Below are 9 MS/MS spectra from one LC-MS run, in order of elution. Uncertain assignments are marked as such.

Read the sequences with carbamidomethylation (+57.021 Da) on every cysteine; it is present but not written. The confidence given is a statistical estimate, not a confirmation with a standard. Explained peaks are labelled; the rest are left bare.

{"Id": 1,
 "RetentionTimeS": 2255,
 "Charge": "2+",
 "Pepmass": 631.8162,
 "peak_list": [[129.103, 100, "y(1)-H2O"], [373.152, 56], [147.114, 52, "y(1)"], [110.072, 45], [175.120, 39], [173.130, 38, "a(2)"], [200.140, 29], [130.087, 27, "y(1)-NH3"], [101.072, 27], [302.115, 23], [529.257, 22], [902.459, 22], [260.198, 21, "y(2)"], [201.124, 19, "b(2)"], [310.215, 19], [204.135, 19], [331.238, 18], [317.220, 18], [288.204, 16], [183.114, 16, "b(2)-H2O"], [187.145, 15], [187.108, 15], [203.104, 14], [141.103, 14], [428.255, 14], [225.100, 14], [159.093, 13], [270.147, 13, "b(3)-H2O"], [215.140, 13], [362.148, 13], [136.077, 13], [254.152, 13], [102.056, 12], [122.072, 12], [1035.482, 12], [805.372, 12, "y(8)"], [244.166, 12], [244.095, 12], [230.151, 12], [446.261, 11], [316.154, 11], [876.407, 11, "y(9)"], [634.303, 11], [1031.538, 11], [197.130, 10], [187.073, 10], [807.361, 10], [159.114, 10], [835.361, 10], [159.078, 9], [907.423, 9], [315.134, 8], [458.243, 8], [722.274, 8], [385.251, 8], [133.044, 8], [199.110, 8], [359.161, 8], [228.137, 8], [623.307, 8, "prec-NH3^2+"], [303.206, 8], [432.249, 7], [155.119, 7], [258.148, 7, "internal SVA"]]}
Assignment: LSSVASGN[+0.9840]GDNLK
Certainty: possible
Alternatives: LSSVASGNGDN[+0.9840]LK (unlikely)
These differ only in where the modification sits.
Observed mass: 1261.618 Da

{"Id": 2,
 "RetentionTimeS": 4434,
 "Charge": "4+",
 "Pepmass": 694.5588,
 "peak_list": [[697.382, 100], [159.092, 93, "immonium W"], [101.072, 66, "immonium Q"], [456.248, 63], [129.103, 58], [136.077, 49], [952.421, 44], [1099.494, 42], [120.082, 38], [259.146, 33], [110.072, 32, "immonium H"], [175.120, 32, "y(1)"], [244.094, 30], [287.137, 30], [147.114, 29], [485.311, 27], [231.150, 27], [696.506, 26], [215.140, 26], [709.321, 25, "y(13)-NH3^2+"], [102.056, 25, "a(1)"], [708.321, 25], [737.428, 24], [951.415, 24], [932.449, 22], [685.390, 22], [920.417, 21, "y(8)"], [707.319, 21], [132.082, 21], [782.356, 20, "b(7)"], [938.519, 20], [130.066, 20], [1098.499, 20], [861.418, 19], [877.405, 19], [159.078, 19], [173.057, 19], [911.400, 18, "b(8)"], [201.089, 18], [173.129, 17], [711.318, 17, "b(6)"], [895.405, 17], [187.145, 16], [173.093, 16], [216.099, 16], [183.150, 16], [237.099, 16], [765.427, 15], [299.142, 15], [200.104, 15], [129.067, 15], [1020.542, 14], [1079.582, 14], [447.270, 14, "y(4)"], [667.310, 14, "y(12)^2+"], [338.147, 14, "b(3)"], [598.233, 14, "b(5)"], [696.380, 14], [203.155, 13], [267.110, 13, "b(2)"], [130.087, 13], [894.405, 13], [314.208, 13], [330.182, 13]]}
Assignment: EHAMELAEWNETAQDVNEDDKGSR isolated at M+1
Certainty: probable
Alternatives: none close
PTMs: none
Molecular formula: C113H172N34O46S
Monoisotopic mass: 2773.1886 Da
Cleavages seen: 10 of 23
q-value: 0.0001
Observed mass: 2774.206 Da (M+1 peak)

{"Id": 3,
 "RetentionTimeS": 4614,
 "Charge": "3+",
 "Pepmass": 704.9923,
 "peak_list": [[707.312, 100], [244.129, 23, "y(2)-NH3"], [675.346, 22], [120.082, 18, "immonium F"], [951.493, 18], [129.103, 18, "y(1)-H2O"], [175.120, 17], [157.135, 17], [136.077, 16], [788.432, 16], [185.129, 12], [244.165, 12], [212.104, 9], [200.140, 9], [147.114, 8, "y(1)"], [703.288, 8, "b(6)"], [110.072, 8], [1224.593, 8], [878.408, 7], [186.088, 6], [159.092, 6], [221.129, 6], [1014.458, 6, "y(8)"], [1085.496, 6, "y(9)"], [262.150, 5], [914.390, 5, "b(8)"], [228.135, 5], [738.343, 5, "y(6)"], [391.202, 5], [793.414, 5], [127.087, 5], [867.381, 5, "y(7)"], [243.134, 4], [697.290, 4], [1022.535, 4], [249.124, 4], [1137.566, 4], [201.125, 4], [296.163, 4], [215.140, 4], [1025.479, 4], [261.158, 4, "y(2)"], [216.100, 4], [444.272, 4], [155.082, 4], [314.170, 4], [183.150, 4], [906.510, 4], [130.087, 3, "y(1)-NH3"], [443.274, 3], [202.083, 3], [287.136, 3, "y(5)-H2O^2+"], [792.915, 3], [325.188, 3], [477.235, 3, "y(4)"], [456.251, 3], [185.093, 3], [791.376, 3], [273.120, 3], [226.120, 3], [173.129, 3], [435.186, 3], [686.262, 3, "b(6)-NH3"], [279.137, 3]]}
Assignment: DTKEDNPNIAFEFNSENK isolated at M+1
Certainty: confident
Alternatives: none close
PTMs: none
Molecular formula: C90H134N24O35
Monoisotopic mass: 2110.9443 Da
Cleavages seen: 9 of 17
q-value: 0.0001
Observed mass: 2111.955 Da (M+1 peak)

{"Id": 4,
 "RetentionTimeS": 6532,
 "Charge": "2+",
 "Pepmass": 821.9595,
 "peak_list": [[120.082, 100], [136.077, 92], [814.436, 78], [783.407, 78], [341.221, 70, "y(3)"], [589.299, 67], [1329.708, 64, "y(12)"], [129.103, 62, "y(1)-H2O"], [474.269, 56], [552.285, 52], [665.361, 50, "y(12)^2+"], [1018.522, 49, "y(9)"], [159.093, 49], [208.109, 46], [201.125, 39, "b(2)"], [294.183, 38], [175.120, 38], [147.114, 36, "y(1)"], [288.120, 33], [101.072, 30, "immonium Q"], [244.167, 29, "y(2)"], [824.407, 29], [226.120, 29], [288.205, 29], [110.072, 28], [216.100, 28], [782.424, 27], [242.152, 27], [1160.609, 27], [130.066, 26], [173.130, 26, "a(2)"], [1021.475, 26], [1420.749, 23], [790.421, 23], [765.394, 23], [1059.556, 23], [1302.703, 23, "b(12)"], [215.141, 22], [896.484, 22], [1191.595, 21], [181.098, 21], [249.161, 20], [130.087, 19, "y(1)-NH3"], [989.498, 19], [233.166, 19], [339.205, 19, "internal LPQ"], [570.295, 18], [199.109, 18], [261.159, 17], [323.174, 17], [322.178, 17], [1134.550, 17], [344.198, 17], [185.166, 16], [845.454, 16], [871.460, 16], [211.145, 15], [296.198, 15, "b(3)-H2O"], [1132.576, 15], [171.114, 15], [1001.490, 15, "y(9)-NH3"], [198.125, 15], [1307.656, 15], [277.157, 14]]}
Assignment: LSIPTLPQVTTEPPK, carrying a sodium ion in place of a proton (+21.982 Da) at an undetermined site
Certainty: possible
Alternatives: none close
Observed mass: 1641.904 Da

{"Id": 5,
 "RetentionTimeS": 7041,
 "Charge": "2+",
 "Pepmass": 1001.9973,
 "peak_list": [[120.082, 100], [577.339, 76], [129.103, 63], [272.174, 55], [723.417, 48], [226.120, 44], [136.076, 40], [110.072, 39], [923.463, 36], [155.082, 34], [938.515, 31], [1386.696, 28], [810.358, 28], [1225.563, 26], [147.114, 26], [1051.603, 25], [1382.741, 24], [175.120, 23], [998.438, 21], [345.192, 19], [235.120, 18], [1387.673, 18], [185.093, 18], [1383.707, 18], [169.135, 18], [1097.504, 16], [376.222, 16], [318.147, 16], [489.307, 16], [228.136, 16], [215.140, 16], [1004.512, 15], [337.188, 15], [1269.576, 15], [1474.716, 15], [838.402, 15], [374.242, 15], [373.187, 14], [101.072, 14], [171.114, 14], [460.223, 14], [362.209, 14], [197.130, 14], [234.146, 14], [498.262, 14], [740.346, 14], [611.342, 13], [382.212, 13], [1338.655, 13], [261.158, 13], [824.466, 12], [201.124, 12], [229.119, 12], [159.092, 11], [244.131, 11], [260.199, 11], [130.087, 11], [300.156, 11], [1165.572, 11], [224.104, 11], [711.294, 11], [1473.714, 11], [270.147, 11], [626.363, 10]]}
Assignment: no confident match
Observed mass: 2001.980 Da

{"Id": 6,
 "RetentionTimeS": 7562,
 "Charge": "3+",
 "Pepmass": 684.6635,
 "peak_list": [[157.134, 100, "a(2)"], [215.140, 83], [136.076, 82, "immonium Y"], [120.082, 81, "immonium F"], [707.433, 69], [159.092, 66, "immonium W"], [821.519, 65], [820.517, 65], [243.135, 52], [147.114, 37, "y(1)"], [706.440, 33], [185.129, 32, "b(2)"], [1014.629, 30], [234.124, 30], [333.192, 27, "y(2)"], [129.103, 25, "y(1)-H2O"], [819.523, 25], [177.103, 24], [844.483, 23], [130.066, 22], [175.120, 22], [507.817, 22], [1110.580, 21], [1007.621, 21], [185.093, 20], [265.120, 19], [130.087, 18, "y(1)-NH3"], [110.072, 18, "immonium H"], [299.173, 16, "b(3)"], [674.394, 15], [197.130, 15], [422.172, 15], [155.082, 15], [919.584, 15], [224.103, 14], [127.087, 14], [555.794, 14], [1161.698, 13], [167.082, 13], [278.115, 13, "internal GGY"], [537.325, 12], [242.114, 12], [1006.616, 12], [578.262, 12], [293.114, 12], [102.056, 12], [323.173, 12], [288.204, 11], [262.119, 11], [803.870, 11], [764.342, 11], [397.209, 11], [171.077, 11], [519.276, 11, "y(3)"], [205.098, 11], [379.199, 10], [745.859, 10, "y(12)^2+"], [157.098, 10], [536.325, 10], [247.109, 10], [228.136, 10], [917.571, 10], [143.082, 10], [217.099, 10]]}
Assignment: AINFN[+0.9840]GGGYLNHCLWWK isolated at M+1
Certainty: likely
Alternatives: none close
Observed mass: 2050.969 Da (M+1 peak)

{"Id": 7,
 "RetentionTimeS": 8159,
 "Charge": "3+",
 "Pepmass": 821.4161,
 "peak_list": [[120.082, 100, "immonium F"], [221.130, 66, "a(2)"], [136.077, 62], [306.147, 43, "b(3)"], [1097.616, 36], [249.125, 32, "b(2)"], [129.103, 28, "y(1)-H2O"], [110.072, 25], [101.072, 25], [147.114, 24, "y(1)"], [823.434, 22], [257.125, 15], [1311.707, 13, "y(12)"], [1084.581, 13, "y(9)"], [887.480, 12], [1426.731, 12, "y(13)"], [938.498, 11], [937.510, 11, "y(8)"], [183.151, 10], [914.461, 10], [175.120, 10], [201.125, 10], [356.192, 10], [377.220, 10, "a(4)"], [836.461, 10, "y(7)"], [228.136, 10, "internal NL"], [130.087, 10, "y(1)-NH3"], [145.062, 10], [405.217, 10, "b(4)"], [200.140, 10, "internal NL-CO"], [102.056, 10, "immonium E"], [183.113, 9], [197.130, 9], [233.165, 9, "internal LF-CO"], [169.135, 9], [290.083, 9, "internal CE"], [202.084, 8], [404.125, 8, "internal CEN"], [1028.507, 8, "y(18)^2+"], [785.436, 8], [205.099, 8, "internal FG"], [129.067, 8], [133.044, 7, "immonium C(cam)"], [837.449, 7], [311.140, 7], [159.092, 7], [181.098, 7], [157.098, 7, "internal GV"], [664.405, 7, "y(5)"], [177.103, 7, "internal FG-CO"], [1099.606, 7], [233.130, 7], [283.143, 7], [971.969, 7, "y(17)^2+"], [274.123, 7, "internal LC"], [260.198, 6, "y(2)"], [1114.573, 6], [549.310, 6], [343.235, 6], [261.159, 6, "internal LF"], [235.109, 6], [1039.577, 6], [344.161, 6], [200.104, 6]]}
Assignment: TFGVLCENLDGGLFTGDKEFIK isolated at M+2
Certainty: confident
Alternatives: none close
PTMs: only the fixed ones
Molecular formula: C111H170N26O35S
Monoisotopic mass: 2459.2043 Da
Cleavages seen: 12 of 21
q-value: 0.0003
Observed mass: 2461.226 Da (M+2 peak)

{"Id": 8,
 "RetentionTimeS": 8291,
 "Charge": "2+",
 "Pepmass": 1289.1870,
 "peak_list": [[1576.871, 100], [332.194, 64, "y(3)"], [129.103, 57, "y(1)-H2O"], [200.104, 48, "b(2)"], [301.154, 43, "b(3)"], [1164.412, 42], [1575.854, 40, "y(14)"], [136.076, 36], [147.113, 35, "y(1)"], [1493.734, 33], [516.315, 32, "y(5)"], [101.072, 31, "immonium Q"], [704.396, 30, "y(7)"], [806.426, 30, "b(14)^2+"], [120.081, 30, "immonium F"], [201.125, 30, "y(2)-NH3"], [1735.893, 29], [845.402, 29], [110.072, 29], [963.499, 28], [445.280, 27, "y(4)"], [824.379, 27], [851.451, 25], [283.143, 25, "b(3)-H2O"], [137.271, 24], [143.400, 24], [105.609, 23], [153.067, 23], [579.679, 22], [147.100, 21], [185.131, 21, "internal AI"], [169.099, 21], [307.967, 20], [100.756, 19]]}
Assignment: AQTINNTEKPWLQSIFSTAINAK isolated at M+2
Certainty: probable
Alternatives: none close
PTMs: none
Molecular formula: C115H183N31O36
Monoisotopic mass: 2574.3442 Da
Cleavages seen: 9 of 22
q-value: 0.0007
Observed mass: 2576.359 Da (M+2 peak)

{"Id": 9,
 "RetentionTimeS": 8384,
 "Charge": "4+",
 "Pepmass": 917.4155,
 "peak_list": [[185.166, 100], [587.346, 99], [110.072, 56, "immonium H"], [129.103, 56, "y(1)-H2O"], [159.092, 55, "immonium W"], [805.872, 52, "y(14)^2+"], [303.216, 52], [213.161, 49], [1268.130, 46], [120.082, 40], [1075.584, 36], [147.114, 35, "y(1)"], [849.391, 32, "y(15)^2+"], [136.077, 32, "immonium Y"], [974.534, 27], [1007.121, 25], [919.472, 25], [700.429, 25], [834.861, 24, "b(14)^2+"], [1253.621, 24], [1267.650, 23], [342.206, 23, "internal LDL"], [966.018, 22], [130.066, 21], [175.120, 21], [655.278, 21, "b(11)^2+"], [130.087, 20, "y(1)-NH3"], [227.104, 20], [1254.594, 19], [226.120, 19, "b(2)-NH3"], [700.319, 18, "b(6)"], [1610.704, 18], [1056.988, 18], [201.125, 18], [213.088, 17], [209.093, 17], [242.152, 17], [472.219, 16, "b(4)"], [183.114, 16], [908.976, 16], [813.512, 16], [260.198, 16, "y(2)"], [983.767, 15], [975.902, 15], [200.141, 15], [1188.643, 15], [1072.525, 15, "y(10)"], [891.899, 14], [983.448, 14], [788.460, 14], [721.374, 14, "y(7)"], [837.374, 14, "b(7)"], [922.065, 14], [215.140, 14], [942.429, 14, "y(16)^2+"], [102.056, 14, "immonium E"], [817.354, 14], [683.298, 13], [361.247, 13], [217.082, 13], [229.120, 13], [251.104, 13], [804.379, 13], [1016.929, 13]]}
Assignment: NKNDPMHIDEDMLDLWSPDYYDHVSDSTALK isolated at M+2
Certainty: probable
Alternatives: none close
PTMs: none
Molecular formula: C159H234N40O56S2
Monoisotopic mass: 3663.6134 Da
Cleavages seen: 12 of 30
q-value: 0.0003
Observed mass: 3665.633 Da (M+2 peak)

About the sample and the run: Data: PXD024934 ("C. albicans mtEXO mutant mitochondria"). Origin (species): Candida albicans. Sample details: material: isolated mitochondria; extract: FASP trypsin digest. Proteolysis was carried out with trypsin. Run on LTQ Orbitrap Elite, fragmented with HCD.